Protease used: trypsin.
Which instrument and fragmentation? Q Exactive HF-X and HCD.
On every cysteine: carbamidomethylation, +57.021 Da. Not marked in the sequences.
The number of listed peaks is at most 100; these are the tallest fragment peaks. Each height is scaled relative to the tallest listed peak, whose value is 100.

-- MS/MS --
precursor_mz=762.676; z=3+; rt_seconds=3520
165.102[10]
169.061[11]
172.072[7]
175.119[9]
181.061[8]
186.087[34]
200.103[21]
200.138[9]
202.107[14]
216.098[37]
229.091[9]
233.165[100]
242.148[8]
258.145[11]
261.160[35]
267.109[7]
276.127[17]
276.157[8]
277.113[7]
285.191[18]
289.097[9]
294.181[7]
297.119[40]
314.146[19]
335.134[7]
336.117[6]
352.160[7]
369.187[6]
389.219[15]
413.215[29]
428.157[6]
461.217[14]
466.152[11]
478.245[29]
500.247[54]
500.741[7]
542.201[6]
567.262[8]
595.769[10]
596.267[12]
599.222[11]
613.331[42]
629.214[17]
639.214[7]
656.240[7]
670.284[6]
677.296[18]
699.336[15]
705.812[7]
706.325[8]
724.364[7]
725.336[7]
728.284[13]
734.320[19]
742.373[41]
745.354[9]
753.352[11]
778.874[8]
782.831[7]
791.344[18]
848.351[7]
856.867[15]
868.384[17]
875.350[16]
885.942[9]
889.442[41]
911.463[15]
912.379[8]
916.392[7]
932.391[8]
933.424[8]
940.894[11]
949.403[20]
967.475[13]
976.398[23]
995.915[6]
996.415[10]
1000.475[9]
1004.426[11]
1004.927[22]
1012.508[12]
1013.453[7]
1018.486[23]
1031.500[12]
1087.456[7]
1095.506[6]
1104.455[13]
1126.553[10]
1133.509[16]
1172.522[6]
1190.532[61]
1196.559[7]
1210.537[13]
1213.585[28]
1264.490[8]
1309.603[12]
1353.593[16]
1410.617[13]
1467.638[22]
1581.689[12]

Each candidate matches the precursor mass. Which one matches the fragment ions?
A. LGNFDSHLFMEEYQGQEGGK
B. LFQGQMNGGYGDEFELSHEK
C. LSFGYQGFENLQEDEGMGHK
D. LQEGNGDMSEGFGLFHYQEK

Option B. In terms of matched b and y ions, the counts are 3 for A, 24 for B, 1 for C and 3 for D.

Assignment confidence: confident, 99%
Ion assignments: 276.157: y2, 413.215: y3, 500.247: y4, 613.331: y5, 742.373: y6, 889.442: y7, 1018.486: y8, 1133.509: y9, 567.262: y9²⁺, 1190.532: y10, 595.769: y10²⁺, 1353.593: y11, 677.296: y11²⁺, 1410.617: y12, 705.812: y12²⁺, 1467.638: y13, 734.320: y13²⁺, 1581.689: y14, 791.344: y14²⁺, 856.867: y15²⁺, 949.403: y17²⁺, 261.160: b2, 389.219: b3, 933.424: b9, 258.145: y2-H2O, 724.364: y6-H2O, 1000.475: y8-H2O, 500.741: y8-H2O²⁺, 1172.522: y10-H2O, 782.831: y14-NH3²⁺, 848.351: y15-NH3²⁺, 912.379: y16-NH3²⁺, 940.894: y17-NH3²⁺, 1004.426: y18-H2O²⁺, 1004.927: y18-NH3²⁺, 916.392: b9-NH3, 233.165: a2, 172.072: internal-NG, 186.087: internal-QG, 229.091: internal-NGG, 267.109: internal-HE, 314.146: internal-QGQ, 335.134: internal-GGYG, 336.117: internal-YGD, 461.217: internal-FQGQ, 596.267: y10²⁺ iso1